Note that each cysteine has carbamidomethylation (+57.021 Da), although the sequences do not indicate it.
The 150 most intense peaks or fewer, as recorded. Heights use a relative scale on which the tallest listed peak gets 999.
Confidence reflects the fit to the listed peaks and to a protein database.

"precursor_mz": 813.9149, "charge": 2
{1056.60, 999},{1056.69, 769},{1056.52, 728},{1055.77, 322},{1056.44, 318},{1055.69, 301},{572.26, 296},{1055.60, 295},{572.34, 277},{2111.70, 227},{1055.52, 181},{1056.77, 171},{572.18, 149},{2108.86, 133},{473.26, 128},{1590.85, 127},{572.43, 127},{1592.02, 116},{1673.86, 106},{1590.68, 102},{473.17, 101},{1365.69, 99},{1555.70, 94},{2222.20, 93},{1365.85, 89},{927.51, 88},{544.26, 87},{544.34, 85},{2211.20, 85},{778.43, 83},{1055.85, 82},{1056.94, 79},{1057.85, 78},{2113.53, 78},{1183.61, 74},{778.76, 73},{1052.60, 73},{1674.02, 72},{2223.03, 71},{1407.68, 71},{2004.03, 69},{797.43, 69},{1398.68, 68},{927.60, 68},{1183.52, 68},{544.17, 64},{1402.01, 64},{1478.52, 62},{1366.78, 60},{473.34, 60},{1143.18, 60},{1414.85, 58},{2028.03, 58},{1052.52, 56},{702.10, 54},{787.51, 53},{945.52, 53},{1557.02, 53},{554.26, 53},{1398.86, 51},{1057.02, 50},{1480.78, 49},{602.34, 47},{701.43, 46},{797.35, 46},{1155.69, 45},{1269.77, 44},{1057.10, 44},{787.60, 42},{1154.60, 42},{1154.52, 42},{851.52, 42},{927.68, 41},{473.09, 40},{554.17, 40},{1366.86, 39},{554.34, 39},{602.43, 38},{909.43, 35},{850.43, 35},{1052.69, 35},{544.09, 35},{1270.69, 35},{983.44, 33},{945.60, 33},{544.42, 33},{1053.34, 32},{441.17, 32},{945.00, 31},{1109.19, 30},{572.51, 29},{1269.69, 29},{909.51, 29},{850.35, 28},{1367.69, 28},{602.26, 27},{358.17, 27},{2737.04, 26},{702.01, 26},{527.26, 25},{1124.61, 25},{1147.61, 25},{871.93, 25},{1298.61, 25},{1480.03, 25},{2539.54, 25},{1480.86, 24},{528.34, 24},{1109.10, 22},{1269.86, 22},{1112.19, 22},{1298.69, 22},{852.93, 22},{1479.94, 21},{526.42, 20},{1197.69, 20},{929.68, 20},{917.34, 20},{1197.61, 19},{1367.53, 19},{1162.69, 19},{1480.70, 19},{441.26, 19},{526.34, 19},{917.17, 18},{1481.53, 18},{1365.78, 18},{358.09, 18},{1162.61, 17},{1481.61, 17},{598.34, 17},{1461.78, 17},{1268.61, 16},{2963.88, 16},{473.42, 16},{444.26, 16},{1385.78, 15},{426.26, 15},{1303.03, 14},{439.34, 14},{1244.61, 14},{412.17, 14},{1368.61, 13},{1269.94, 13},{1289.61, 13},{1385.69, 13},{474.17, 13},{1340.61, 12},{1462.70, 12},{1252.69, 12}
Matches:
#1 DIEDVPQEVQDVLK (90%)
Modifications: none
Calculated mass: 1625.8148 Da
Precursor error: +0.3 ppm
Share of listed intensity explained: 12%
Cleavages seen: 9 of 13
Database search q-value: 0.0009
Source protein: Lon protease (lon, Q6MTF4)
Residues: 763-776
Observed mass: 1625.815 Da
Stretches of unproven order: D1-I2, P6-Q7, Q10-D11, V12-L13
Assigned peaks: 358.17: b3; 473.26: b4; 544.26: a5; 554.26: b5-H2O; 572.26: b5; 602.34: y5; 701.43: y6; 797.43: b7; 909.43: b8-NH3; 1055.77: y9; 1154.60: y10; 1268.61: b11; 1269.77: y11; 1398.68: y12; 1480.78: b13

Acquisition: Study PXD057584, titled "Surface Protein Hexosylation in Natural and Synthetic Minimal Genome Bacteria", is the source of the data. Organisms in this study: Mycoplasmoides genitalium G37 and Mycoplasma mycoides subsp. capri str. GM12. Sample details: strain: JCVI-Syn3A; material: membrane-enriched cell fraction; genotype: synthetic minimal genome; medium: SP4 medium with 3 mg/mL maltose; time: stationary phase; extract: trypsin/Lys-C digest, C18 cleanup. Digestion protease: trypsin. The peptides were measured on LTQ Orbitrap Velos Pro. The fragment scans are low resolution (about ±0.5 m/z).